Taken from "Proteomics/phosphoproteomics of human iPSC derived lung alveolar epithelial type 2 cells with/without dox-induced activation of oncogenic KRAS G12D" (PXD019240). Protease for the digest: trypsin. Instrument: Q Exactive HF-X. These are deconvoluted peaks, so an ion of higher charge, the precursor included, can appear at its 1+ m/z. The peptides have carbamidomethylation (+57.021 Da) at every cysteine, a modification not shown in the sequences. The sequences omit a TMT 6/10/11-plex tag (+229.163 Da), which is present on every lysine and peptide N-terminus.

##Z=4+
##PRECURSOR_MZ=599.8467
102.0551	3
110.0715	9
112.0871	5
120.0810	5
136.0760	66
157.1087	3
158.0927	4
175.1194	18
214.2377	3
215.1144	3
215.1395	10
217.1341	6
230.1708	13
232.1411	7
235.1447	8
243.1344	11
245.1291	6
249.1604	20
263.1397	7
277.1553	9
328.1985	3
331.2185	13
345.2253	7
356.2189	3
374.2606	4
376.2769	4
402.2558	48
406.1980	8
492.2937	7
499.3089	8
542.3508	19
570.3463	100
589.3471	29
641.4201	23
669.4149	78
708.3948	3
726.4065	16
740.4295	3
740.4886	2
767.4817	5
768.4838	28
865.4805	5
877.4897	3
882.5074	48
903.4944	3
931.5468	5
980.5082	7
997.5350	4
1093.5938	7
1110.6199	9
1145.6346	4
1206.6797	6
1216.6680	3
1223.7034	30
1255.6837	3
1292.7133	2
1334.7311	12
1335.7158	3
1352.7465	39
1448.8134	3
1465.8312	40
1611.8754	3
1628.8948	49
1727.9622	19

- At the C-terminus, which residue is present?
  Arginine (R)

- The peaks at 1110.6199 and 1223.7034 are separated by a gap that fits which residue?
  Gap: 113.0835 | Match: leucine or isoleucine (L/I) | Residue mass: 113.0841

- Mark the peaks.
  - y1+ +R, 175.1194
- y2+ +G, 232.1411
- y3+ +L, 345.2253
- y4+ +F, 492.2937
- y5+ +P, 589.3471
- y6+ +H, 726.4065
- y7+ +R, 882.5074
- y8+ +D, 997.5350
- y9+ +L, 1110.6199
- y10+ +I, 1223.7034
- y11+ +E, 1352.7465
- y12+ +I, 1465.8312
- y13+ +Y, 1628.8948
- y14+ +V, 1727.9622
- b1+ +T, 331.2185
- b2+ +A, 402.2558
- b3+ +P, 499.3089
- b4+ +A, 570.3463
- b5+ +V, 669.4149
- b6+ +V, 768.4838
- b7+ +Y, 931.5468
- y1-H2O+, 157.1087
- y1-NH3+, 158.0927
- y2-NH3+, 215.1144
- y3-NH3+, 328.1985
- y7-NH3+, 865.4805
- y8-NH3+, 980.5082
- y9-NH3+, 1093.5938
- y10-NH3+, 1206.6797
- y11-H2O+, 1334.7311
- y11-NH3+, 1335.7158
- y12-NH3+, 1448.8134
- y13-NH3+, 1611.8754
- a2+, 374.2606
- a4+, 542.3508
- a5+, 641.4201
- a6+, 740.4886
- internal IE-CO, 215.1395
- internal PF-CO, 217.1341
- internal VY-CO, 235.1447
- internal IE, 243.1344
- internal PF, 245.1291
- internal YI-CO, 249.1604
- internal VY, 263.1397
- internal YI, 277.1553
- internal IEI, 356.2189
- internal YIE, 406.1980
- imm E, 102.0551
- imm H, 110.0715
- imm R-NH3, 112.0871
- imm F, 120.0810
- imm Y, 136.0760
- cleaved tag, 230.1708

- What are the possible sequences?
  TAPAVVYIEILDRHPFLGR - 99%

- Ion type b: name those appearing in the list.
  b1, b2, b3, b4, b5, b6 and b7.

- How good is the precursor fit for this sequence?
  The m/z should be 599.8467 in theory, so the error is -0.1 ppm.